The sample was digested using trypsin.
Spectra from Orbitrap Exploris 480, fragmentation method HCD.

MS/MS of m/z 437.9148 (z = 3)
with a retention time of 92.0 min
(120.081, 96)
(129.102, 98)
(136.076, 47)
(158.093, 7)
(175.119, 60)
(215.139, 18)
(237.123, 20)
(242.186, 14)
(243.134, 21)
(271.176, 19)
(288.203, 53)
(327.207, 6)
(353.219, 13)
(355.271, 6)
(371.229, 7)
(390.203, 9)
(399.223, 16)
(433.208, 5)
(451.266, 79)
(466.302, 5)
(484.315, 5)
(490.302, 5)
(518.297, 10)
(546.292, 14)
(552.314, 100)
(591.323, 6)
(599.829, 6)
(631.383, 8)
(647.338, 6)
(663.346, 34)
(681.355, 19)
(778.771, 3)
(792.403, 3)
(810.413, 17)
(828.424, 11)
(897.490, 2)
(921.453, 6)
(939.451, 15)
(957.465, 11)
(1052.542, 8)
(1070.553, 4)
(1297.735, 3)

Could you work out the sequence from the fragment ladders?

Precursor m/z 437.9148 at 3+ works out to 1310.723 Da neutral mass.

y series, read from the C-terminus, starting from water plus a proton (19.018):
y1 175.119: +156.101 = R
y2 288.203: +113.084 = L/I
y3 451.266: +163.063 = Y
y4 552.314: +101.048 = T
y5 681.355: +129.041 = E
y6 828.424: +147.069 = F
y7 957.465: +129.041 = E
y8 1070.553: +113.088 = L/I
From the last y ion to the intact peptide (MH+): 241.18 = possibly K + L/I (order not shown)

Here is the b series, read from the N-terminus and starting from a proton (1.007):
b2 242.186: +241.179 = possibly K + L/I (order not shown)
b3 355.271: +113.085 = L/I
b4 484.315: +129.044 = E
b5 631.383: +147.068 = F

Result: (241.179 Da)LEFETYLR, incomplete where a mass is shown. L = Leu or Ile.

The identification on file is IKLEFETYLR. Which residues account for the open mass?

IK accounts for the 241.179 gap (calc. 241.179).
Peptide mass: 1310.723 Da (calculated).

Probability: 99%
What each peak is:
| m/z | ion |
|---|---|
| 120.081 | immonium F |
| 136.076 | immonium Y |
| 158.093 | y1-NH3 |
| 175.119 | y1 |
| 215.139 | int LE-CO |
| 242.186 | b2 |
| 243.134 | int LE |
| 271.176 | y2-NH3 |
| 288.203 | y2 |
| 353.219 | int KLE-H2O |
| 355.271 | b3 |
| 371.229 | int KLE |
| 390.203 | int LEF |
| 451.266 | y3 |
| 466.302 | b4-H2O |
| 484.315 | b4 |
| 518.297 | int KLEF |
| 552.314 | y4 |
| 599.829 | y9 2+ |
| 631.383 | b5 |
| 663.346 | y5-H2O |
| 681.355 | y5 |
| 810.413 | y6-H2O |
| 828.424 | y6 |
| 939.451 | y7-H2O |
| 957.465 | y7 |
| 1052.542 | y8-H2O |
| 1070.553 | y8 |